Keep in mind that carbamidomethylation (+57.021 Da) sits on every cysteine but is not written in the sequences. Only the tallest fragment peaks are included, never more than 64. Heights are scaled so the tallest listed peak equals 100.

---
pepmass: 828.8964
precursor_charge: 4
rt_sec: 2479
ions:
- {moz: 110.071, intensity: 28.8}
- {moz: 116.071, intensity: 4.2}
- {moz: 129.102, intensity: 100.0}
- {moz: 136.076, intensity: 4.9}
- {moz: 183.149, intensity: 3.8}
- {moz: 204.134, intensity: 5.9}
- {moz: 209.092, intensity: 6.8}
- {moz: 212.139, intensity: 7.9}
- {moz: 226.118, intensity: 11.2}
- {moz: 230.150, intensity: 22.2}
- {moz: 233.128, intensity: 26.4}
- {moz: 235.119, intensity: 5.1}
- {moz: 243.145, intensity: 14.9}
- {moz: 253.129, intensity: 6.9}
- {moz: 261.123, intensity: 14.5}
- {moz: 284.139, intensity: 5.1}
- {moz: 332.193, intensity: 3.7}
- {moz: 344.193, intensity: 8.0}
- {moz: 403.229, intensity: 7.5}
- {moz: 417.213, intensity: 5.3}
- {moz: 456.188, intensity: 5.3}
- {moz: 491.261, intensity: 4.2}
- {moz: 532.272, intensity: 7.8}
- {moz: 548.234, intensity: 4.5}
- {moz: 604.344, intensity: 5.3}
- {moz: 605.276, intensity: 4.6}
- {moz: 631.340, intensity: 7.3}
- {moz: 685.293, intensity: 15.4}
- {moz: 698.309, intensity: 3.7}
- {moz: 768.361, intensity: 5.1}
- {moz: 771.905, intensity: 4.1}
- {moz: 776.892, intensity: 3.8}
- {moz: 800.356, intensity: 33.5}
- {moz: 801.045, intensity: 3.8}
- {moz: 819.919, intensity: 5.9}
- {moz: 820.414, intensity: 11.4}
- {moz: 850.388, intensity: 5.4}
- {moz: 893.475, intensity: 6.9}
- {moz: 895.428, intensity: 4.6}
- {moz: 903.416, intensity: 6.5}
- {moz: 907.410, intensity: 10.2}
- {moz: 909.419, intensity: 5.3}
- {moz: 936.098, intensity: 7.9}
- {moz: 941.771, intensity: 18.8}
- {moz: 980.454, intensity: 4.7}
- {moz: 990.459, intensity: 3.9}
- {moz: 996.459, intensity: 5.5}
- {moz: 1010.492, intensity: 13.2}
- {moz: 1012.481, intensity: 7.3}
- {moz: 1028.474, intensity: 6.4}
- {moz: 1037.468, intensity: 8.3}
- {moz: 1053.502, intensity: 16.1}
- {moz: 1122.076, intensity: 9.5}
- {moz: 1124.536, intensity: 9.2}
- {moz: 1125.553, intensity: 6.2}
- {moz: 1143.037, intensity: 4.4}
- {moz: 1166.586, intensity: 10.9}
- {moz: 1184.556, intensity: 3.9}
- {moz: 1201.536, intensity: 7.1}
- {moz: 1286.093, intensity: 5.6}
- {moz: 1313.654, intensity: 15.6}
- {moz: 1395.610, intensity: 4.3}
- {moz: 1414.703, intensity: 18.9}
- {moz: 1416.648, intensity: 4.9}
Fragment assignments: 800.356 = y7 | 110.071 = immonium H | 230.150 = b2 | 941.771 = y25^3+ | 685.293 = y6-18 | 1010.492 = y9 | 1124.536 = y10 | 212.139 = b2-18 | 253.129 = y2 | 1028.474 = y27^3+ | 909.419 = y24^3+ | 456.188 = internal PWGD | 235.119 = y2-18 | 768.361 = b20^3+ | 136.076 = immonium Y | 895.428 = y8-18 | 548.234 = internal PTGYE | 1143.037 = b20-18^2+ | 116.071 = y1 | 1184.556 = y21^2+
Best candidate: TKPYPWGDGNHTLFHNSHVNPLPTGYEHP, 0.90
PTMs: none
Precursor error: +0.8 ppm
Intensity explained: 32%
Protein: Cytochrome c oxidase subunit 6A2, mitochondrial (COX6A2, Q02221)
Order not shown by the fragments: T1-K2, P3-Y4, W6-D8, G9-V19, P21-L22, P23-E27

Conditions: Taxon: Homo sapiens. Recorded for this sample: material: right atrium biopsy; clinical group: mitral valve regurgitation; fraction: 5. Digest: trypsin. Instrument and fragmentation method: Q Exactive, HCD.